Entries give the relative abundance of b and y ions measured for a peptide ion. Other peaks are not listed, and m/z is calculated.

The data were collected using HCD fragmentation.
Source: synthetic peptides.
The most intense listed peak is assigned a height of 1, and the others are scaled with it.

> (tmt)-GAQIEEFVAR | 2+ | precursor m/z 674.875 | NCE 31
175.119;1.00 "y1"
287.192;0.09 "b1"
358.229;0.10 "b2"
486.287;0.15 "b3"
492.293;0.25 "y4"
599.371;0.11 "b4"
621.336;0.20 "y5"
728.414;0.21 "b5"
750.378;0.07 "y6"
857.457;0.39 "b6"
863.462;0.06 "y7"
991.521;0.06 "y8"
1004.525;0.16 "b7"
1062.558;0.09 "y9"
1103.593;0.13 "b8"
1174.631;0.12 "b9"

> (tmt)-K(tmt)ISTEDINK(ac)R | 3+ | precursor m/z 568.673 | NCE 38
175.119;0.18 "y1"
294.218;0.18 "b1++"
345.224;0.04 "y2"
350.760;0.11 "b2++"
394.276;0.10 "b3++"
444.800;0.04 "b4++"
459.267;0.04 "y3"
509.321;0.10 "b5++"
566.834;1.00 "b6++"
572.352;0.32 "y4"
587.428;0.03 "b1"
623.376;0.17 "b7++"
680.398;0.22 "b8++"
687.378;0.10 "y5"
765.451;0.13 "b9++"
816.421;0.07 "y6"
917.469;0.08 "y7"
1004.501;0.14 "y8"
1117.585;0.11 "y9"
1132.661;0.03 "b6"

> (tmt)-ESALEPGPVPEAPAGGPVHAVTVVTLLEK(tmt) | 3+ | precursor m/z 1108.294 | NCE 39
359.213;0.11 "b1"
376.276;0.23 "y1"
446.245;0.09 "b2"
505.318;0.16 "y2"
517.282;0.32 "b3"
618.402;0.14 "y3"
630.366;0.40 "b4"
719.945;0.03 "y11++"
731.486;0.06 "y4"
759.409;1.00 "b5"
832.534;0.18 "y5"
846.516;0.01 "y14++"
856.461;0.05 "b6"
875.027;0.01 "y15++"
913.483;0.20 "b7"
931.603;0.18 "y6"
959.072;0.08 "y17++"
994.591;0.05 "y18++"
1010.536;0.03 "b8"
1011.528;0.07 "b19++"
1030.671;0.08 "y7"
1047.047;0.03 "b20++"
1096.581;0.02 "b21++"
1107.638;0.10 "y20++"
1109.604;0.26 "b9"
1131.719;0.15 "y8"
1230.787;0.13 "y9"
1282.736;0.04 "y24++"
1301.824;0.13 "y10"
1335.699;0.05 "b11"
1406.736;0.07 "b12"
1438.883;0.05 "y11"

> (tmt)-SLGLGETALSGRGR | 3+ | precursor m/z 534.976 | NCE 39
175.119;0.25 "y1"
194.624;0.02 "y3++"
223.135;0.09 "y4++"
232.140;0.24 "y2"
266.651;0.15 "y5++"
317.202;0.32 "b1"
323.193;0.25 "y6++"
358.712;0.27 "y7++"
388.242;0.03 "y3"
409.236;1.00 "y8++"
430.286;0.18 "b2"
445.263;0.12 "y4"
473.757;0.07 "y9++"
487.308;0.83 "b3"
502.268;0.16 "y10++"
532.295;0.37 "y5"
558.810;0.07 "y11++"
587.320;0.22 "y12++"
600.392;0.52 "b4"
643.862;0.18 "y13++"
645.379;0.16 "y6"
657.413;0.55 "b5"
686.393;0.05 "b12++"
714.904;0.13 "b13++"
716.416;0.13 "y7"
786.456;0.43 "b6"
817.464;0.07 "y8"
887.504;0.13 "b7"
958.541;0.12 "b8"
1003.528;0.04 "y10"
1173.633;0.01 "y12"

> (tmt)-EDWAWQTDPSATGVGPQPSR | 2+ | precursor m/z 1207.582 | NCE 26
175.119;0.02 "y1"
359.213;0.10 "b1"
474.240;0.35 "b2"
584.315;0.03 "y5"
641.337;0.11 "y6"
660.319;0.10 "b3"
731.356;0.18 "b4"
797.426;0.04 "y8"
898.474;0.04 "y9"
917.435;0.11 "b5"
969.511;0.02 "y10"
1045.494;0.09 "b6"
1146.542;0.05 "b7"
1153.596;1.00 "y12"
1261.569;0.72 "b8"
1268.623;0.05 "y13"
1369.671;0.06 "y14"
1497.729;0.03 "y15"
1754.846;0.01 "y17"

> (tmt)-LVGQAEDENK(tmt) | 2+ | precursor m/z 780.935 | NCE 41
343.254;1.00 "b1"
376.276;0.31 "y1"
442.323;0.44 "b2"
490.319;0.32 "y2"
499.344;0.20 "b3"
619.361;0.42 "y3"
627.403;0.31 "b4"
698.440;0.15 "b5"
734.388;0.22 "y4"
827.482;0.11 "b6"
863.431;0.13 "y5"
934.468;0.19 "y6"
942.509;0.27 "b7"
1062.526;0.05 "y7"
1071.552;0.09 "b8"
1119.548;0.28 "y8"
1185.595;0.06 "b9"
1218.616;0.20 "y9"

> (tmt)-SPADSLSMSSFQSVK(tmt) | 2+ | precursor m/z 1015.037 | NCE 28
317.202;0.62 "b1"
376.276;0.65 "y1"
475.344;0.11 "y2"
485.292;0.08 "b3"
562.376;0.25 "y3"
600.319;1.00 "b4"
687.351;0.11 "b5"
690.435;0.15 "y4"
715.382;0.04 "y11++"
800.435;0.16 "b6"
837.503;0.07 "y5"
856.940;0.23 "y14++"
887.467;0.12 "b7"
924.535;0.09 "y6"
1011.567;0.18 "y7"
1018.508;0.11 "b8"
1105.540;0.05 "b9"
1142.608;0.09 "y8"
1229.640;0.12 "y9"
1342.724;0.04 "y10"
1429.756;0.25 "y11"
1554.731;0.04 "b13"
1712.873;0.08 "y14"

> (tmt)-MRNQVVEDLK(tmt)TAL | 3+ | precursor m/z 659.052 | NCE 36
132.102;0.04 "y1"
203.139;0.07 "y2"
259.160;0.07 "b2++"
304.187;0.03 "y3"
316.181;0.17 "b3++"
361.211;0.04 "b1"
380.210;0.25 "b4++"
429.745;0.37 "b5++"
479.279;0.29 "b6++"
509.803;0.06 "y7++"
517.312;0.05 "b2"
543.800;0.31 "b7++"
559.337;0.06 "y8++"
601.313;1.00 "b8++"
657.856;0.15 "b9++"
661.445;0.28 "y4"
759.413;0.10 "b4"
774.529;0.29 "y5"
836.484;0.14 "b10++"
858.482;0.10 "b5"
889.556;0.16 "y6"
957.550;0.05 "b6"
1018.598;0.46 "y7"
1117.667;0.09 "y8"
1201.620;0.07 "b8"